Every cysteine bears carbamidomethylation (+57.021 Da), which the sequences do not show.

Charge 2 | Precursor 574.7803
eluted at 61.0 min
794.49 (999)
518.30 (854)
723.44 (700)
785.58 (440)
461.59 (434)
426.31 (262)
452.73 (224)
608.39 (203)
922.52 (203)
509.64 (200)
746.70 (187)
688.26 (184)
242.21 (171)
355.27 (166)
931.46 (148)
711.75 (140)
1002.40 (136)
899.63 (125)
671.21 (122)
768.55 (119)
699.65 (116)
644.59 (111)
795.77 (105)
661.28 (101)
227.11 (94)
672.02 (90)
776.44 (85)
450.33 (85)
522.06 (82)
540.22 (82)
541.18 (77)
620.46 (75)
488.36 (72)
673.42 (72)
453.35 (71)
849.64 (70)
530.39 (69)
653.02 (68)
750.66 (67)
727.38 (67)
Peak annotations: y6 = 608.39, y7 +D = 723.44, y8 +A = 794.49, y9 +Q = 922.52, y9^2 = 461.59, y10^2 +L = 518.30, b2 +[Acetyl]-AL = 227.11, b3 +Q = 355.27, b4 +A = 426.31, b6 +DF = 688.26, b9 +DGA = 931.46, b10 +A = 1002.40, y8-H2O = 776.44
Putative peptide: [Acetyl]-ALQADFDGAAK (very strong, 99%)
Elemental formula: C50H77N13O18
Theoretical neutral mass: 1147.5510 Da
Share of listed intensity explained: 58%
Bonds covered: 8 of 10
Source protein: Acyl-CoA binding domain containing 7 (ACBD7, A0A8V0XGR1)
Protein positions: 2-12
Observed mass: 1147.546 Da

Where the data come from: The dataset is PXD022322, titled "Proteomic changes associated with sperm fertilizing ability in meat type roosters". In terms of species, the sample is from Gallus gallus. Conditions of this sample: material: spermatozoa. The digest was prepared with trypsin. Analysis was carried out on LTQ Orbitrap Velos. Low-resolution MS/MS; allow 0.5 m/z on fragment masses.